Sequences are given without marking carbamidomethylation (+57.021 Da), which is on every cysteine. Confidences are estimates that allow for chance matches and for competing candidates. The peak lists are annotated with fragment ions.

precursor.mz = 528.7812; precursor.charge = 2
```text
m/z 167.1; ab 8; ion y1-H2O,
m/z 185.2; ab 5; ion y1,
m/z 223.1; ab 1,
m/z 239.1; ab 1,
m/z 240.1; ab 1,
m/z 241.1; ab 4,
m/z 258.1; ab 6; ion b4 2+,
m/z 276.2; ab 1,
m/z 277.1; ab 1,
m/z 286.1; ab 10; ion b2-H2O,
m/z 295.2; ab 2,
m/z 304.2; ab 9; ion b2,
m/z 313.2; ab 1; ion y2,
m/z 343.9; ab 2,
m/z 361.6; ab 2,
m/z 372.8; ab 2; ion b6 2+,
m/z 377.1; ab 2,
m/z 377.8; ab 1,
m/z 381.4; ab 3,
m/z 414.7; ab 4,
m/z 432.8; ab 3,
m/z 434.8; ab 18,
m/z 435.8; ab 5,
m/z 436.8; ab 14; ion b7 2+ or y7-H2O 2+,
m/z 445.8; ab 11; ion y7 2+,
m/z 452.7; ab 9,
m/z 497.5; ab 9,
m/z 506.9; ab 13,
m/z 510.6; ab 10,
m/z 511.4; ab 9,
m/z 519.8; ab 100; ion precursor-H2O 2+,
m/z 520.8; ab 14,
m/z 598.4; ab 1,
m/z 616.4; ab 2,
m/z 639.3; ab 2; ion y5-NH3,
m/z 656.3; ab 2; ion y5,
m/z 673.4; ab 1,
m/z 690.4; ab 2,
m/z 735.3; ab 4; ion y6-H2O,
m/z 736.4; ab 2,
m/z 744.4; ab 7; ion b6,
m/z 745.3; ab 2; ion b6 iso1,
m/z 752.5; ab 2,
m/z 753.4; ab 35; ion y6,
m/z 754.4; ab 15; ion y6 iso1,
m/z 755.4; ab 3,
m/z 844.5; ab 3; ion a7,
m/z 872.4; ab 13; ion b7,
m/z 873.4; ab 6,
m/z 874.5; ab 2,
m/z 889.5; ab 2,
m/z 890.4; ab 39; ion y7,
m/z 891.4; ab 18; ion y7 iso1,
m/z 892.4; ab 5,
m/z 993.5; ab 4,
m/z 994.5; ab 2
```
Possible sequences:
1) R[Label:13C(6)15N(4)]HPNTQQR[Label:13C(6)15N(4)]: confident, 99%
Modified residues: a heavy SILAC label on R1 and a heavy SILAC label on R8; Theoretical neutral mass: 1055.5488 Da; Matched intensity: 67%; Protein match: Condensin complex subunit 1 (NCAPD2, Q15021); Residues the ladder does not order: T5-Q6

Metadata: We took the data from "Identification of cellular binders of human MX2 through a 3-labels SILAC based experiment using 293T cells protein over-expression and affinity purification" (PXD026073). Taxonomy: Homo sapiens. The study searches for cellular proteins that bind the interferon-induced antiviral protein MX2 in human 293T cells. Tagged MX2, MX1, the MX2 R11-13A mutant, GFP or GFP fused to the MX2 amino-terminal domain, or empty vector were over-expressed in cells labelled by 3-plex SILAC, affinity purified, pooled and compared by binding protein ratios. Conditions of this sample: strain: 293T; material: cell lysate; extract: streptavidin affinity purification. Digestion enzyme: trypsin. Data were collected on LTQ Orbitrap Velos. Fragment m/z values are accurate only to about 0.5.